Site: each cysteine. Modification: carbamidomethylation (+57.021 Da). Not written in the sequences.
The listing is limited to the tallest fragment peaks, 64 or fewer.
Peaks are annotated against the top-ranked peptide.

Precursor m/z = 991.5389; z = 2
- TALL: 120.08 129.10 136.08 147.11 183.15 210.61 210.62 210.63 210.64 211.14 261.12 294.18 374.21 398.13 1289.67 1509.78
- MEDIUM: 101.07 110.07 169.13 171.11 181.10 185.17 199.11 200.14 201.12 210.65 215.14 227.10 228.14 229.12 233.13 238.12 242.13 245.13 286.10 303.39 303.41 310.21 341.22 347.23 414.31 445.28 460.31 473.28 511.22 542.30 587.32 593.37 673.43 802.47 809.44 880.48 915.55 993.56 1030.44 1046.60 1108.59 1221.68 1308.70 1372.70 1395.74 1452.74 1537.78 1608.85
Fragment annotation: imm(Y) = 136.08; b(2)+ = 261.12; y(1)-H2O+ = 129.10; y(2)+ = 294.18; b(3)+ = 374.21; imm(F) = 120.08; y(1)+ = 147.11; y(14)+ = 1509.78; a(2)+ = 233.13; y(15)+ = 1608.85; y(12)+ = 1308.70; y(13)+ = 1395.74; b(4)+ = 473.28; a(4)+ = 445.28; y(7)+ = 809.44; internal PIV = 310.21; y(9)+ = 993.56; y(8)+ = 880.48; y(10)+ = 1108.59; y(11)+ = 1221.68; b(5)+ = 587.32; y(5)+ = 593.37
Rank 1: YPIVNSSLDLASESLVFK
How sure: fairly confident
Competing matches: none in contention
Mods: none; Formula: C91H144N20O29; Monoisotopic mass: 1981.0408 Da; Error: +11.3 ppm; Explained intensity: 41%; Cleavages seen: 13 of 17; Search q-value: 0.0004

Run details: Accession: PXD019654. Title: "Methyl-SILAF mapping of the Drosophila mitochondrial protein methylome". The material is from Drosophila melanogaster. Proteins were proteolysed with trypsin. Precursor fragmentation: HCD.